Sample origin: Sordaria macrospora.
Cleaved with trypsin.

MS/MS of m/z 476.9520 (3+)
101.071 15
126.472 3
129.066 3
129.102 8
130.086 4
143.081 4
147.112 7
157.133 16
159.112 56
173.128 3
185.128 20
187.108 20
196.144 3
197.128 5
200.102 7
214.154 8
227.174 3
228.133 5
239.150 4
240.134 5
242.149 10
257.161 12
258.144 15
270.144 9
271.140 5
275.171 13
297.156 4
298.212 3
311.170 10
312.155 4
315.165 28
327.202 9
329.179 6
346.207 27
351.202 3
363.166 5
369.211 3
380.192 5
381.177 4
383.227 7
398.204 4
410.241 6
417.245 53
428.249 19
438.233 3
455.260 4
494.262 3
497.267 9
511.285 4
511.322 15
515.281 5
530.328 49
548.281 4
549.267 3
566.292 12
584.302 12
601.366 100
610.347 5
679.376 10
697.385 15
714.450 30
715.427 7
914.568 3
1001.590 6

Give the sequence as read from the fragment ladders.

The 3+ precursor ion, m/z 476.9520, has neutral mass 1427.834 Da.

y series, C-terminal end first, starting from the mass of water plus a proton (19.018):
y1 147.112: +128.094 = K
y2 275.171: +128.059 = Q
y3 346.207: +71.036 = A
y4 417.245: +71.038 = A
y5 530.328: +113.083 = L/I
y6 601.366: +71.038 = A
y7 714.450: +113.084 = L/I
y9 914.568: +200.118 = a mass that would fit L/I + S, or T + V
y10 1001.590: +87.022 = S
Difference between MH+ and the last y ion: 427.25 = a gap (residues unknown)

For the b series, read from the N-terminus and start from a proton (1.007):
b2 187.108: +186.101 = a mass that would fit S + V
b3 315.165: +128.057 = Q
b4 428.249: +113.084 = L/I
b5 515.281: +87.032 = S

Together the steps give [186.101 Da]QLS[200.118 Da]LALAAQK, with each open stretch written as its mass. Mass does not tell L from I, so L stands for either.

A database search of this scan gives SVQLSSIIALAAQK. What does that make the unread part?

SV accounts for the 186.101 gap (calc. 186.100).
SI accounts for the 200.118 gap (calc. 200.116).
The whole peptide comes to 1427.835 Da, against 1427.834 measured.

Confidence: confident
Peak labels: y6 (601.366), a2 (159.112), y4 (417.245), y5 (530.328), y7 (714.450), b3 (315.165), y3 (346.207), internal IA (185.128), b2 (187.108), b4 (428.249), internal IA-CO (157.133), b7-H2O (697.385), y2-NH3 (258.144), Imm-Q (101.071), y2 (275.171), b6-H2O (584.302), y2-H2O (257.161), internal QL (242.149), b5-H2O (497.267), internal ALAA (327.202), y1-H2O (129.102), internal QL-CO (214.154), y1 (147.112), internal AQ (200.102), y10 (1001.590), y3-NH3 (329.179), b4-H2O (410.241), b5 (515.281), internal VQ (228.133), internal AAQ (271.140), internal AA (143.081), b3-H2O (297.156), y1-NH3 (130.086), internal IIA (298.212), y9 (914.568), internal II (227.174)